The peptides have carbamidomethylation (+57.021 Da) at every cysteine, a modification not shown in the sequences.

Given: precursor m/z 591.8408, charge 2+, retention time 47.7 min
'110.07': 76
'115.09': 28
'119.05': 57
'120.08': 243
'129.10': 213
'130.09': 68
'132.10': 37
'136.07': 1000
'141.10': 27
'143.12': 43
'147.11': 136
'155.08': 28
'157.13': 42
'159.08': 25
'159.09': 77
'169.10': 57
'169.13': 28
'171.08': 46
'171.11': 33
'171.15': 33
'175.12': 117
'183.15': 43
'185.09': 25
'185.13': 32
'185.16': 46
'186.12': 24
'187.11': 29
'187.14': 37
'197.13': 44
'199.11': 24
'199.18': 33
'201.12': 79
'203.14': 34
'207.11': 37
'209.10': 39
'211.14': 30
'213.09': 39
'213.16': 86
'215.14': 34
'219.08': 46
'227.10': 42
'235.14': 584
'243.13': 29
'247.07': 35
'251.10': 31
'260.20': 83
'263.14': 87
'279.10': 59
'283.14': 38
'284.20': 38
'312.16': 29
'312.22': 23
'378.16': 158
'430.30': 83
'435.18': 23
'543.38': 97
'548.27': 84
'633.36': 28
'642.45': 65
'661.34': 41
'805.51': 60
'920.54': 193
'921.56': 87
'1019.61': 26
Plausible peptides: {"YVDYVLGILK": "50%", "YVDYVLGIIK": "50%"}
Peak assignments (best match):
129.10,y1-H2O
130.09,y1-NH3
136.07,immonium Y
143.12,internal LG-CO
147.11,y1
171.11,internal LG
185.16,internal VL-CO
213.16,internal VL
235.14,a2
251.10,internal DY-CO
260.20,y2
263.14,b2
279.10,internal DY
284.20,internal LGI
378.16,b3
430.30,y4
543.38,y5
642.45,y6
805.51,y7
920.54,y8
1019.61,y9

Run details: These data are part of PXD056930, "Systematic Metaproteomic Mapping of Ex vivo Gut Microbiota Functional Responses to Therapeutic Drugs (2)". Recorded for this sample: organism: human gut metagenome; material: feces (ex vivo cultured gut microbiota). Enzyme: trypsin. Instrument used: Orbitrap Exploris 480. Fragmentation used: HCD.